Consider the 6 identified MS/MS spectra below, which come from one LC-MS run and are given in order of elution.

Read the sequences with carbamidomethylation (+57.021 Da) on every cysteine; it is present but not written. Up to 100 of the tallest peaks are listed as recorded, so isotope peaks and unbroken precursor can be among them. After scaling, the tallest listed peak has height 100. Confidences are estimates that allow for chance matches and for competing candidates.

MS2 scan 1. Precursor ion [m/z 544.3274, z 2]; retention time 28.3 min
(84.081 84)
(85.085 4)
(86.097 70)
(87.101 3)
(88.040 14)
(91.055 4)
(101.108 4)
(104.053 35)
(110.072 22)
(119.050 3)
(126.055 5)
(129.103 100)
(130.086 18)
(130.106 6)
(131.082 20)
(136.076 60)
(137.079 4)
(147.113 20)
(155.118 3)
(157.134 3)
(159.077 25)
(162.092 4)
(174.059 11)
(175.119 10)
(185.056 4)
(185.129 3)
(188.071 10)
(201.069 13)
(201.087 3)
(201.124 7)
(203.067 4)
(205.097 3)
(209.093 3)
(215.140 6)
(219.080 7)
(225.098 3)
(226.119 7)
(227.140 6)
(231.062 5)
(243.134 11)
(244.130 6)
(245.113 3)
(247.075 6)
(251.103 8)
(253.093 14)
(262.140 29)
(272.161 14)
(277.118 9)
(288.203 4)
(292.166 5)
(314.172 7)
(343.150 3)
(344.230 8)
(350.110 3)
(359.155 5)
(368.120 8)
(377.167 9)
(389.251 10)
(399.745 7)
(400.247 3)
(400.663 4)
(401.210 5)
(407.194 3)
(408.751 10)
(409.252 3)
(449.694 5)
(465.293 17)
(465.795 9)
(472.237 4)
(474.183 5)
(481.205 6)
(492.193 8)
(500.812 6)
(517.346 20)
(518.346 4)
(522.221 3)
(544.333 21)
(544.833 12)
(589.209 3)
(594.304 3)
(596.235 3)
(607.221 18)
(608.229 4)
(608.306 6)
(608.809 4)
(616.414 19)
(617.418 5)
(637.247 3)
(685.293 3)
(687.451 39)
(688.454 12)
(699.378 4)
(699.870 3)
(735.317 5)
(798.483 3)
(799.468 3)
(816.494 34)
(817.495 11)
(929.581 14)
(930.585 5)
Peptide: SALEAVKTLR (very strong)
Intensity explained: 43%
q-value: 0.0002
Peaks accounted for:
y1 +R 175.12
y2 +L 288.20
y3 +T 389.25
y4 +K 517.35
y5 +V 616.41
y6 +A 687.45
y6(2+) 344.23
y7 +E 816.49
y7(2+) 408.75
y8 +L 929.58
y8(2+) 465.29
y9(2+) +A 500.81
b2 +SA 159.08
b3 +L 272.16
b5 +EA 472.24
y7-H2O 798.48
y7-NH3 799.47
y7-H2O(2+) 399.75
a2 131.08
internal-ALE 314.17
immonium K-NH3 84.08
immonium L/I 86.10
immonium K 101.11
immonium K-NH3 isotope 85.09
immonium L/I isotope 87.10
y7-H2O(2+) isotope 400.25
y7(2+) isotope 409.25
y8(2+) isotope 465.80
y4 isotope 518.35
y5 isotope 617.42
y6 isotope 688.45
y7 isotope 817.50
y8 isotope 930.59

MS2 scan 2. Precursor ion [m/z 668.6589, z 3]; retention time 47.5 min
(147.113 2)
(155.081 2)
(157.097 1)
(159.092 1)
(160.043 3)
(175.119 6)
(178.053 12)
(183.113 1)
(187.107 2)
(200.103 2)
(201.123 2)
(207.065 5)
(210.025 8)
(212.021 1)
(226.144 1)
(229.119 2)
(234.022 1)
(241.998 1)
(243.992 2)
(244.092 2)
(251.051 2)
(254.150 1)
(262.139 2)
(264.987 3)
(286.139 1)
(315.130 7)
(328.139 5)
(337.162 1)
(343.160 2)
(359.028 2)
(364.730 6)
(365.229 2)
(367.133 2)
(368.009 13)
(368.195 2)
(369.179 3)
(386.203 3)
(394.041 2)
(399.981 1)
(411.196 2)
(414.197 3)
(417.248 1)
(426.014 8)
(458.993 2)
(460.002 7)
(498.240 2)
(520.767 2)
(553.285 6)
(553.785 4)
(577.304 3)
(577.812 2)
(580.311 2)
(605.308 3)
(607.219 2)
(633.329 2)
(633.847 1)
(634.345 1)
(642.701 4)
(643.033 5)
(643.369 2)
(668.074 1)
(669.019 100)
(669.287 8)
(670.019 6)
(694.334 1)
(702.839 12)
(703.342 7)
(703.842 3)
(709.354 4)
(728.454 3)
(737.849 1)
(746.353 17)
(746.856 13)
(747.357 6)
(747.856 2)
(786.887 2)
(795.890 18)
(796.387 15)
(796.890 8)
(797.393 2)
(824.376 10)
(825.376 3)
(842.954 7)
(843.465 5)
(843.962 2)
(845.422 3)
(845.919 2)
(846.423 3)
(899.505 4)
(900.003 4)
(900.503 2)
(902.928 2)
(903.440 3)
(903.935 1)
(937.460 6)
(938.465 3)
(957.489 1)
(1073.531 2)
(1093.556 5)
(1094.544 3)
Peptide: AGADVVSPSDMMDGRVGAIR (strong)
Intensity explained: 34%
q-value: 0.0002
Peaks accounted for:
y1 +R 175.12
y7 728.45
y7(2+) 364.73
y10(2+) +MMD 553.29
y13(2+) +PSD 702.84
y14(2+) +S 746.35
y15(2+) +V 795.89
y16(2+) +V 845.42
y17(2+) +D 902.93
b3 +AGA 200.10
b4 +D 315.13
b5 +V 414.20
y9-NH3 957.49
y13-NH3(2+) 694.33
y14-NH3(2+) 737.85
y15-H2O(2+) 786.89
a5 386.20
internal-GAD 244.09
internal-ADV 286.14
internal-GADV 343.16
y7(2+) isotope 365.23
y10(2+) isotope 553.79
y13(2+) isotope 703.34
y13(2+) 2nd isotope 703.84
y14(2+) isotope 746.86
y14(2+) 2nd isotope 747.36
y14(2+) 3rd isotope 747.86
y15(2+) isotope 796.39
y15(2+) 2nd isotope 796.89
y15(2+) 3rd isotope 797.39
y16(2+) isotope 845.92
y16(2+) 2nd isotope 846.42

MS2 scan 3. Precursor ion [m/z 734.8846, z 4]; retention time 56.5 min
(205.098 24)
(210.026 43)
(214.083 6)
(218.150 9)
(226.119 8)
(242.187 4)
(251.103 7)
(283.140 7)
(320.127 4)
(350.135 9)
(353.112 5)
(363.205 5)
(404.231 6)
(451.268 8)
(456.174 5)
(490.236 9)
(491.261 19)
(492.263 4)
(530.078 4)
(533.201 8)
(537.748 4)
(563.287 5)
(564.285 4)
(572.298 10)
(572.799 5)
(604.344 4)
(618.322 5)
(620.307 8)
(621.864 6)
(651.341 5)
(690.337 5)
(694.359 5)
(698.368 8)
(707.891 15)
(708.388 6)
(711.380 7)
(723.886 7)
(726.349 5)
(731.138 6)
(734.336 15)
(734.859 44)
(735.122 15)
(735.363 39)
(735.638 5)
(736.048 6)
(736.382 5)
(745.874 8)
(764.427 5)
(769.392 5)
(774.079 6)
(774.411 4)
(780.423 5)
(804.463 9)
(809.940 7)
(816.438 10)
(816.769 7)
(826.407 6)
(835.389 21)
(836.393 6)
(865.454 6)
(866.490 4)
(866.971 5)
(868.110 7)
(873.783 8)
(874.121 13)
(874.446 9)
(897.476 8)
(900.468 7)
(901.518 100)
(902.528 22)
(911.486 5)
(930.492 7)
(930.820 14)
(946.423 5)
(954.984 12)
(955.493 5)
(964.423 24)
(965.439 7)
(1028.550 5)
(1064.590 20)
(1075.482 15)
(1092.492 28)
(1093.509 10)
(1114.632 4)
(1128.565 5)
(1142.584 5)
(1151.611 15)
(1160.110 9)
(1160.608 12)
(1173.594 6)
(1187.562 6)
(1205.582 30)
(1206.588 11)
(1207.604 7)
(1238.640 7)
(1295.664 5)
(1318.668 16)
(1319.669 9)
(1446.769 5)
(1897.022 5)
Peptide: FGLGDKPANKDYALKIIQETNESWAK (very strong)
Intensity explained: 46%
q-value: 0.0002
Peaks accounted for:
y2 +AK 218.15
y3 +W 404.23
y4 +S 491.26
y5 +E 620.31
y7 +TN 835.39
y8 +E 964.42
y9 +Q 1092.49
y10 +I 1205.58
y11 +I 1318.67
y12 +K 1446.77
y12(2+) 723.89
y13(2+) +L 780.42
y15(2+) +YA 897.48
y16(2+) +D 954.98
y20(2+) 1160.11
y21(3+) +K 816.44
y23(3+) +GD 873.78
y24(3+) +L 911.49
y25(3+) +G 930.49
b2 +FG 205.10
b5 +LGD 490.24
b6 +K 618.32
b9 +PAN 900.47
b10 +K 1028.55
b11(2+) +D 572.30
b14(2+) +YAL 745.87
b15(2+) +K 809.94
b16(2+) +I 866.49
b25(3+) 930.82
y8-H2O 946.42
y9-NH3 1075.48
y9-H2O(2+) 537.75
y10-H2O 1187.56
y20-NH3(2+) 1151.61
b8-NH3 769.39
b11-H2O(2+) 563.29
internal-LK 242.19
internal-PAN 283.14
internal-DYA 350.14
y4 isotope 492.26
b11(2+) isotope 572.80
y21(3+) isotope 816.77
y7 isotope 836.39
y23(3+) isotope 874.12
y16(2+) isotope 955.49
y20(2+) isotope 1160.61
y10 isotope 1206.59
y11 isotope 1319.67

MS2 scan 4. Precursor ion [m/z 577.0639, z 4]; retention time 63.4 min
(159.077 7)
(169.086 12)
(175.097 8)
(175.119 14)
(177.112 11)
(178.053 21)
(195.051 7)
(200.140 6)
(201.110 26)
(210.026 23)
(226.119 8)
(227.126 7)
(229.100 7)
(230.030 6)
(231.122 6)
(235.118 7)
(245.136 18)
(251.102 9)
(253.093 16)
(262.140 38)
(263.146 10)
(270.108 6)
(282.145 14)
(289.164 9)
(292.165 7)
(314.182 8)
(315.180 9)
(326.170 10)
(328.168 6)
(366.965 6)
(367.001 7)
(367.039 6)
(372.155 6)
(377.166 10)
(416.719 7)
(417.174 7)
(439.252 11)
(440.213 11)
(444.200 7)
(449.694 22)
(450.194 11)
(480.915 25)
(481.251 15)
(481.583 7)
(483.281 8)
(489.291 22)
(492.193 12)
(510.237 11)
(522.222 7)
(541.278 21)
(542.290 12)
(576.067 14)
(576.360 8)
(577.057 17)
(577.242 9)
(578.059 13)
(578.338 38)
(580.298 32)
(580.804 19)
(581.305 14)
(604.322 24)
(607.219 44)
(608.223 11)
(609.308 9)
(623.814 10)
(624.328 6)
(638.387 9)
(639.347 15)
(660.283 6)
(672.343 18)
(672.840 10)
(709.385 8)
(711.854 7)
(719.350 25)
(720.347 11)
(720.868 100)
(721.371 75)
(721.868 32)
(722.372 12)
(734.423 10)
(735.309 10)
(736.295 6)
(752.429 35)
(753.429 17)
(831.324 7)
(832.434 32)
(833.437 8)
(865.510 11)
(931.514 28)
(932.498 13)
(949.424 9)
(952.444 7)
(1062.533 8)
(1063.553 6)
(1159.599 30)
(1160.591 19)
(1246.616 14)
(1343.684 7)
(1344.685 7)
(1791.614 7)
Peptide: AKNPLDLLPPSPMVLDDWKR (very strong)
Intensity explained: 54%
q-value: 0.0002
Peaks accounted for:
y1 +R 175.12
y3 +WK 489.29
y4 +D 604.32
y5 +D 719.35
y6 +L 832.43
y6(2+) 416.72
y7 +V 931.51
y8 +M 1062.53
y9 +P 1159.60
y9(2+) 580.30
y10 +S 1246.62
y10(2+) 623.81
y11 +P 1343.68
y11(2+) 672.34
y12(2+) +P 720.87
y12(3+) 480.92
b2 +AK 200.14
b3 +N 314.18
b6 +PLD 639.35
b7 +L 752.43
b8 +L 865.51
y12-H2O(2+) 711.85
b7-H2O 734.42
internal-PM 229.10
internal-PPS 282.15
internal-WK 315.18
internal-PLD 326.17
internal-PMV 328.17
internal-PLDL 439.25
internal-NPLD 440.21
internal-PPSPM 510.24
internal-PPSPMV 609.31
y12(3+) isotope 481.25
y12(3+) 2nd isotope 481.58
y9(2+) isotope 580.80
y9(2+) 2nd isotope 581.31
y11(2+) isotope 672.84
y5 isotope 720.35
y12(2+) isotope 721.37
y12(2+) 2nd isotope 721.87
y12(2+) 3rd isotope 722.37
b7 isotope 753.43
y6 isotope 833.44
y11 isotope 1344.69

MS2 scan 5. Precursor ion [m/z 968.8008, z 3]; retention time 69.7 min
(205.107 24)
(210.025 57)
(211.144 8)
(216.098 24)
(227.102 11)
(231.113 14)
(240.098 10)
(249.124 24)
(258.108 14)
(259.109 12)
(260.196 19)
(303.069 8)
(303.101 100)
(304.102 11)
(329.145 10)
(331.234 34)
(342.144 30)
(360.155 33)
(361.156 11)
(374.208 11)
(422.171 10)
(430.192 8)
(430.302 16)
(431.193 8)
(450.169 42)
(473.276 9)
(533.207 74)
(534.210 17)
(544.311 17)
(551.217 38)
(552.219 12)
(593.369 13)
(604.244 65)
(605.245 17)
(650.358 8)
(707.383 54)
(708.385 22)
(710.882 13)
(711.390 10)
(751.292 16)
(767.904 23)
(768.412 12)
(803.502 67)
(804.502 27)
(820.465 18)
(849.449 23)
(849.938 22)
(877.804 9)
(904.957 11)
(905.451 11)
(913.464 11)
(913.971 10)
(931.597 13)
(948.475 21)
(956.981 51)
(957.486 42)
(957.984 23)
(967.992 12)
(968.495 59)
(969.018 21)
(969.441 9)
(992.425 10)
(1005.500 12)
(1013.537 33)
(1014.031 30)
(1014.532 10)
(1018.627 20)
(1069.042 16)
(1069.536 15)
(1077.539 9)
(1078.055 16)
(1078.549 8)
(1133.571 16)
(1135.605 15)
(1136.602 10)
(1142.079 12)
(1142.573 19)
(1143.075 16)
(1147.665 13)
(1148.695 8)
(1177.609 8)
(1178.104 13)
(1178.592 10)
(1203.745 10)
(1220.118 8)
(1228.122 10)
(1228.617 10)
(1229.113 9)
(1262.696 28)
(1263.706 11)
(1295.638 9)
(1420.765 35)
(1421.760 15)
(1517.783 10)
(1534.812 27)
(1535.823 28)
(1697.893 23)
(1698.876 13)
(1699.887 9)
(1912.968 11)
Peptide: [+42.0106]-MEFTAEQLSQYNGTDESKPIYVAIK (very strong)
Intensity explained: 72%
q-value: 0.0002
Source protein: Probable steroid-binding protein 3 (MP3, Q9SK39)
Location: 1-25
Peaks accounted for:
y2 +IK 260.20
y3 +A 331.23
y4 +V 430.30
y5 +Y 593.37
y7 +PI 803.50
y8 +K 931.60
y9 +S 1018.63
y10 +E 1147.67
y11 +D 1262.70
y13 +GT 1420.77
y13(2+) 710.88
y14 +N 1534.81
y14(2+) 767.90
y15 +Y 1697.89
y15(2+) 849.45
y16(2+) +Q 913.46
y17 +S 1912.97
y17(2+) 956.98
y18(2+) +L 1013.54
y20(2+) +EQ 1142.08
y21(2+) +A 1177.61
y22(2+) +T 1228.12
b2 +[+42.0106]-ME 303.10
b3 +F 450.17
b4 +T 551.22
b6 +AE 751.29
b8 +QL 992.43
y14-NH3 1517.78
y16-NH3(2+) 904.96
y17-NH3(2+) 948.48
y19-NH3(2+) 1069.04
y20-NH3(2+) 1133.57
b4-H2O 533.21
b5-H2O 604.24
a3 422.17
internal-PI 211.14
internal-SQ 216.10
internal-FT-H2O 231.11
internal-EQ-H2O 240.10
internal-FT 249.12
internal-EQ 258.11
internal-AEQ 329.15
internal-PIY 374.21
internal-TAEQ 430.19
internal-PIYV 473.28
internal-PIYVA 544.31
b2 isotope 304.10
b4-H2O isotope 534.21
b4 isotope 552.22
b5-H2O isotope 605.25
y13(2+) isotope 711.39
y14(2+) isotope 768.41
y7 isotope 804.50
y16-NH3(2+) isotope 905.45
y16(2+) isotope 913.97
y17(2+) isotope 957.49
y17(2+) 2nd isotope 957.98
y18(2+) isotope 1014.03
y18(2+) 2nd isotope 1014.53
y19-NH3(2+) isotope 1069.54
y20(2+) isotope 1142.57
y20(2+) 2nd isotope 1143.08
y21(2+) isotope 1178.10
y22(2+) isotope 1228.62
y22(2+) 2nd isotope 1229.11
y11 isotope 1263.71
y13 isotope 1421.76
y14 isotope 1535.82

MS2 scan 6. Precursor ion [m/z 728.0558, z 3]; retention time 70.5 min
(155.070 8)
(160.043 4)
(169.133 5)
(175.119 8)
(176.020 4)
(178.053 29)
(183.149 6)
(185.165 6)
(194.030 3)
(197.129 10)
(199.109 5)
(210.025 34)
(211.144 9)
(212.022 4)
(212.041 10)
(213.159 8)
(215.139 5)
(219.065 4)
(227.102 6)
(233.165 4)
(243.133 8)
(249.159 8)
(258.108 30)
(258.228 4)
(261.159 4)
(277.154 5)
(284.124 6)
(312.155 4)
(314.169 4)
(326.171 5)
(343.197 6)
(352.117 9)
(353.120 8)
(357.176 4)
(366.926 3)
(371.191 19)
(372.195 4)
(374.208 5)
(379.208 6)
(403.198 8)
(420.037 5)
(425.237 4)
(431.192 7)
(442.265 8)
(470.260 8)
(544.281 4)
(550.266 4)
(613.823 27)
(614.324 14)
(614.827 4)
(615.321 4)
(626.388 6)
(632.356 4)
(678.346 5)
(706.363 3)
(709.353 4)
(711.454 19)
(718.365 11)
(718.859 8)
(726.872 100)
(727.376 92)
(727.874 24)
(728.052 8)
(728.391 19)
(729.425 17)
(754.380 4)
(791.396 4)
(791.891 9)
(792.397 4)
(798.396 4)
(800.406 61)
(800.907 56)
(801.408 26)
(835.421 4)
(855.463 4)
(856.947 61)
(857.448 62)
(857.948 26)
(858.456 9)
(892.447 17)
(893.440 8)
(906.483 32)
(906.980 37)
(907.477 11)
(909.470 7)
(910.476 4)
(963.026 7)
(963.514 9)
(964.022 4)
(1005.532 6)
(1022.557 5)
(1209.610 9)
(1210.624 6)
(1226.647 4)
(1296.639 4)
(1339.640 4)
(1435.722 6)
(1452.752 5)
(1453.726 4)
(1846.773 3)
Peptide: GAELVLFPEGFIGGYPRGFR (very strong)
Intensity explained: 57%
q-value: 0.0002
Peaks accounted for:
y1 +R 175.12
y3 +GF 379.21
y5 +PR 632.36
y8 +GGY 909.47
y9 +I 1022.56
y11 +GF 1226.65
y11(2+) 613.82
y12(2+) +E 678.35
y14(2+) +FP 800.41
y15(2+) +L 856.95
y16(2+) +V 906.48
y17(2+) +L 963.03
b3 +GAE 258.11
b4 +L 371.19
b5 +V 470.26
y7-NH3 835.42
y8-NH3 892.45
y9-NH3 1005.53
y11-NH3 1209.61
y13-NH3 1435.72
y13-NH3(2+) 718.37
y14-H2O(2+) 791.40
y14-NH3(2+) 791.89
a4 343.20
a5 442.27
prec(3+) 728.05
internal-LV-CO 185.17
internal-PE-CO 199.11
internal-LV 213.16
internal-EL-CO 215.14
internal-PE 227.10
internal-LF-CO 233.17
internal-EL 243.13
internal-LF 261.16
internal-PEG 284.12
internal-AEL 314.17
internal-FPEG 431.19
b4 isotope 372.20
y11(2+) isotope 614.32
y11(2+) 2nd isotope 614.83
prec(3+) isotope 728.39
y14-NH3(2+) isotope 792.40
y14(2+) isotope 800.91
y14(2+) 2nd isotope 801.41
y15(2+) isotope 857.45
y15(2+) 2nd isotope 857.95
y15(2+) 3rd isotope 858.46
y16(2+) isotope 906.98
y16(2+) 2nd isotope 907.48
y8 isotope 910.48
y11-NH3 isotope 1210.62

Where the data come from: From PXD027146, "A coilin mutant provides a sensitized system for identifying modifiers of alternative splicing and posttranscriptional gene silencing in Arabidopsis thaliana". The sample analysed here came from Arabidopsis thaliana. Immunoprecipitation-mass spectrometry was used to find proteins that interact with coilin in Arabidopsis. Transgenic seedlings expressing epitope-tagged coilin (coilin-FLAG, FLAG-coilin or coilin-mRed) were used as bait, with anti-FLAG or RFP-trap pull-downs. Sample details: strain: Col-0; material: seedlings; time: 2 weeks old. Protein cleavage by trypsin. The fragmentation method was HCD, and the measurements were made on Q Exactive.